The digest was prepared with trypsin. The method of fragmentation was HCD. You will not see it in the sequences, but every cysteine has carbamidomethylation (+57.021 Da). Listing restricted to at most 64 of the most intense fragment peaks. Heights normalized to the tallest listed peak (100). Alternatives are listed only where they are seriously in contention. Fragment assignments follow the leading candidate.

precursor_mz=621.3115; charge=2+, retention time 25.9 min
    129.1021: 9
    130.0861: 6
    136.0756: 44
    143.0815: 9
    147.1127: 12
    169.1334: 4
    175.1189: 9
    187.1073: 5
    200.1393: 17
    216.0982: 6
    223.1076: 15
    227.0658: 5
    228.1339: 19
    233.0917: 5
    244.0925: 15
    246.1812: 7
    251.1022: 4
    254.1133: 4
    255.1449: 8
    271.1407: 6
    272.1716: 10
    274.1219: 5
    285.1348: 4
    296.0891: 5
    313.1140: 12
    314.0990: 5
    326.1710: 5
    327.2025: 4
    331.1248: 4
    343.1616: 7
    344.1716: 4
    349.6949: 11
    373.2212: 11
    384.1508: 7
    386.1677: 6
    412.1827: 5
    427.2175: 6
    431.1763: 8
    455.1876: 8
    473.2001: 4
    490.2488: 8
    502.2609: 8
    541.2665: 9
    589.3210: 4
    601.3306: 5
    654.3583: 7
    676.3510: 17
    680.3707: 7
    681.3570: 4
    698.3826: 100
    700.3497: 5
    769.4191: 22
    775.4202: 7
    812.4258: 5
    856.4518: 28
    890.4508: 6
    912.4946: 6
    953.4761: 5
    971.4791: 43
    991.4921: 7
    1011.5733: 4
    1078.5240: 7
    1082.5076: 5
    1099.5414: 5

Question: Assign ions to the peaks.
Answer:
175.1189,y(1) +R
272.1716,y(2) +P
373.2212,y(3) +T
502.2609,y(4) +E
601.3306,y(5) +V
698.3826,y(6) +P
349.6949,y(6)++
769.4191,y(7) +A
856.4518,y(8) +S
971.4791,y(9) +D
1099.5414,y(10) +Q
143.0815,b(1) +[Carbamyl]-V
271.1407,b(2) +Q
386.1677,b(3) +D
473.2001,b(4) +S
255.1449,y(2)-NH3
680.3707,y(6)-H2O
681.3570,y(6)-NH3
953.4761,y(9)-H2O
1082.5076,y(10)-NH3
541.2665,y(10)-H2O++
254.1133,b(2)-NH3
455.1876,b(4)-H2O
216.0982,int QD-CO
244.0925,int QD
313.1140,int QDS-H2O
326.1710,int PVE
331.1248,int QDS
427.2175,int PVET

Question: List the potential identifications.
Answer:
1. [Carbamyl]-VQDSAPVETPR - 99%

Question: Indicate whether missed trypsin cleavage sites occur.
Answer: Zero.

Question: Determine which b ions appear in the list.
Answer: b1, b2, b3 and b4.